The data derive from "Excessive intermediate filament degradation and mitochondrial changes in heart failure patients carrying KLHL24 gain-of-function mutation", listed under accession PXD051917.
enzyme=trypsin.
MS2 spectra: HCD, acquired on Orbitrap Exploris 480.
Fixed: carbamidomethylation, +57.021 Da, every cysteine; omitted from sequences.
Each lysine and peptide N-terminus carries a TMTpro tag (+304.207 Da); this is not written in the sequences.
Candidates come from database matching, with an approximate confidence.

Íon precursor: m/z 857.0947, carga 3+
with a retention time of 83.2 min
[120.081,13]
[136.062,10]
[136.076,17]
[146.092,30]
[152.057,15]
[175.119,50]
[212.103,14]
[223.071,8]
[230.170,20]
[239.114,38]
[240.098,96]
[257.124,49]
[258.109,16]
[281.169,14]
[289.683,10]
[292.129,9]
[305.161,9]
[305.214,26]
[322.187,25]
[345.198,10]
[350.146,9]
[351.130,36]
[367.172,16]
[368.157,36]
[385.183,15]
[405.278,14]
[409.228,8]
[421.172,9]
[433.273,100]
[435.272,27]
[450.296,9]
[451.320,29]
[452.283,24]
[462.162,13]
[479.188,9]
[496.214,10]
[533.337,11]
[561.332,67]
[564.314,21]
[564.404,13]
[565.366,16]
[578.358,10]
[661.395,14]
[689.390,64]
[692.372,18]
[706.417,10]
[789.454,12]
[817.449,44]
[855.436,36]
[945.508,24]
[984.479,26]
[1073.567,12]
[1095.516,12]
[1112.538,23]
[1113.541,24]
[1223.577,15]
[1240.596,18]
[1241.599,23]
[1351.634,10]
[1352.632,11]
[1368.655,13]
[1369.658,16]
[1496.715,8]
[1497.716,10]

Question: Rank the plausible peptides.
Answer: QQQQQQQQQQEYQELFR, probability 0.99

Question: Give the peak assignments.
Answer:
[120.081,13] Imm-F
[136.062,10] n/a
[136.076,17] Imm-Y
[146.092,30] n/a
[152.057,15] n/a
[175.119,50] y1+
[212.103,14] n/a
[223.071,8] n/a
[230.170,20] n/a
[239.114,38] n/a
[240.098,96] internal QE-H2O
[257.124,49] internal QQ
[258.109,16] internal QE
[281.169,14] n/a
[289.683,10] n/a
[292.129,9] internal YQ
[305.161,9] y2-NH3+
[305.214,26] whole tag
[322.187,25] y2+
[345.198,10] n/a
[350.146,9] n/a
[351.130,36] n/a
[367.172,16] n/a
[368.157,36] n/a
[385.183,15] internal QQQ
[405.278,14] a1+
[409.228,8] n/a
[421.172,9] internal QEY
[433.273,100] b1+
[435.272,27] y3+
[450.296,9] n/a
[451.320,29] n/a
[452.283,24] n/a
[462.162,13] n/a
[479.188,9] n/a
[496.214,10] n/a
[533.337,11] a2+
[561.332,67] b2+
[564.314,21] y4+
[564.404,13] n/a
[565.366,16] n/a
[578.358,10] n/a
[661.395,14] a3+
[689.390,64] b3+
[692.372,18] y5+
[706.417,10] n/a
[789.454,12] a4+
[817.449,44] b4+
[855.436,36] y6+
[945.508,24] b5+
[984.479,26] y7+
[1073.567,12] b6+
[1095.516,12] y8-NH3+
[1112.538,23] y8+
[1113.541,24] y8+ iso1
[1223.577,15] y9-NH3+
[1240.596,18] y9+
[1241.599,23] y9+ iso1
[1351.634,10] y10-NH3+
[1352.632,11] y10-NH3+ iso1
[1368.655,13] y10+
[1369.658,16] y10+ iso1
[1496.715,8] y11+
[1497.716,10] y11+ iso1